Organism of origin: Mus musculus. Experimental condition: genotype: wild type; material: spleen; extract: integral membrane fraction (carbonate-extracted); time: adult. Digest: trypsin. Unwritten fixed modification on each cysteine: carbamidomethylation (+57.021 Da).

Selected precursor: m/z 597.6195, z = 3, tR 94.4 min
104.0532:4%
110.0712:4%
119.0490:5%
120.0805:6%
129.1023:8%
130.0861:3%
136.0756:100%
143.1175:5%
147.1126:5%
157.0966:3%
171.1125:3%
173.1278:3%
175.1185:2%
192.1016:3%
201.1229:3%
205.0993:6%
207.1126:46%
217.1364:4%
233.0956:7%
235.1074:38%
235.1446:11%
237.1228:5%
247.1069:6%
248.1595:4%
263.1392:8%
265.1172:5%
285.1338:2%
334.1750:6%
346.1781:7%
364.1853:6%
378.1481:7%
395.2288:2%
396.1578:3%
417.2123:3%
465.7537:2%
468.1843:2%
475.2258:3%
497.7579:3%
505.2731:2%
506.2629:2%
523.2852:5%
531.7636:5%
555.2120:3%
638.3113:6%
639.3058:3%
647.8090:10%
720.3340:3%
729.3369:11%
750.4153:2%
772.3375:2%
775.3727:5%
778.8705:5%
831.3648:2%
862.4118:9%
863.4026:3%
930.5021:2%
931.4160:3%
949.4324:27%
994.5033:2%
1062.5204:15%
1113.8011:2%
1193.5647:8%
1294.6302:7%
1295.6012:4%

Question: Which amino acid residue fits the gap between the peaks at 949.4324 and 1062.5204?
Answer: The gap is 113.0880, which matches leucine or isoleucine (L/I), residue mass 113.0841.

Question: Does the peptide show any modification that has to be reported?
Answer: No, there is none to report.

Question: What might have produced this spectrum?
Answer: YAVYTMISSHDQFTK
Chance of being right: 99%
Other contenders: n/a

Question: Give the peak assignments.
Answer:
| m/z | ion |
|---|---|
| 104.0532 | imm(M) |
| 110.0712 | imm(H) |
| 120.0805 | imm(F) |
| 129.1023 | y1-H2O |
| 130.0861 | y1-NH3 |
| 136.0756 | imm(Y) |
| 143.1175 | internal AV-CO |
| 147.1126 | y1 |
| 171.1125 | internal AV |
| 173.1278 | internal IS-CO |
| 201.1229 | internal IS |
| 205.0993 | internal TM-CO |
| 207.1126 | a2 |
| 233.0956 | internal TM |
| 235.1074 | b2 |
| 235.1446 | internal VY-CO |
| 237.1228 | internal YT-CO |
| 247.1069 | internal YT-H2O |
| 248.1595 | y2 |
| 263.1392 | internal VY |
| 265.1172 | internal YT |
| 334.1750 | b3 |
| 346.1781 | internal TMI |
| 364.1853 | internal VYT |
| 378.1481 | internal YTM-H2O |
| 395.2288 | y3 |
| 396.1578 | internal YTM |
| 468.1843 | internal SHDQ |
| 475.2258 | y8++ |
| 505.2731 | y4-H2O |
| 506.2629 | y4-NH3 |
| 523.2852 | y4 |
| 531.7636 | y9++ |
| 638.3113 | y5 |
| 639.3058 | y11-NH3++ |
| 647.8090 | y11++ |
| 720.3340 | y12-H2O++ |
| 729.3369 | b6 |
| 772.3375 | b13++ |
| 775.3727 | y6 |
| 778.8705 | y13++ |
| 862.4118 | y7 |
| 931.4160 | y8-H2O |
| 949.4324 | y8 |
| 1062.5204 | y9 |
| 1193.5647 | y10 |
| 1294.6302 | y11 |